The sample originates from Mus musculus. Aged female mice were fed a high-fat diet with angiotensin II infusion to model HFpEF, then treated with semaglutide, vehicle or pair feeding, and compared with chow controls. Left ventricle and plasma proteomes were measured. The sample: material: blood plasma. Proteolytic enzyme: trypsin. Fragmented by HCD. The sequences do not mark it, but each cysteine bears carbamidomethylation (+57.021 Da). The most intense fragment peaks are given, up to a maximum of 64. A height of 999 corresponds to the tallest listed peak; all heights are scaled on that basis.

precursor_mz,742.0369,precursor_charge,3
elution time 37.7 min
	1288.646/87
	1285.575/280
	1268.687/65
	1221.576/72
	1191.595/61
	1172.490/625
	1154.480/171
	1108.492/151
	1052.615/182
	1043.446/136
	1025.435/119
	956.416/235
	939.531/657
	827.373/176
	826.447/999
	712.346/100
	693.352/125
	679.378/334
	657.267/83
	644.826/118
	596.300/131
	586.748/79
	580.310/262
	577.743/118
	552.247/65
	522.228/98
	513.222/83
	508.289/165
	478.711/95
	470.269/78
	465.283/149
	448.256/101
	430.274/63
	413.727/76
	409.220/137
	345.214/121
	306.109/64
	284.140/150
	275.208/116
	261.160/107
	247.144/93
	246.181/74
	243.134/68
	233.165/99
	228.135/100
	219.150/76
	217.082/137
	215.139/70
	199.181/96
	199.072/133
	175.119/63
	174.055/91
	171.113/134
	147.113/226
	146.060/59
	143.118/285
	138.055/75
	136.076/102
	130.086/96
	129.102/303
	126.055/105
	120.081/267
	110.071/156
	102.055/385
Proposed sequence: AVTHVGM(ox)DESEIIFVDW(kyn)KK
Estimated probability: 55%
Close rivals: other (45%)
Measured neutral mass: 2223.089 Da
Fragment matches: y1 147.113 | y2 275.208 | y3 465.283 | y4 580.310 | y5 679.378 | y6 826.447 | y6++ 413.727 | y7 939.531 | y7++ 470.269 | y8 1052.615 | y10 1268.687 | b2 171.113 | b4 409.220 | b5 508.289 | b7 712.346 | b8 827.373 | b9 956.416 | b9++ 478.711 | b10 1043.446 | b10++ 522.228 | b11 1172.490 | b11++ 586.748 | b12 1285.575 | y1-H2O 129.102 | y1-NH3 130.086 | y3-NH3 448.256 | b10-H2O 1025.435 | b10-H2O++ 513.222 | b11-CH4SO 1108.492 | b11-H2O 1154.480 | b11-H2O++ 577.743 | b12-CH4SO 1221.576 | a2 143.118 | int. ES-H2O 199.072 | int. EI-CO 215.139 | int. ES 217.082 | int. FV-CO 219.150 | int. IF-CO 233.165 | int. EI 243.134 | int. FV 247.144 | int. IF 261.160 | int. DW(kyn) 306.109 | int. FVDW(kyn) 552.247 | imm E 102.055 | imm H 110.071 | imm F 120.081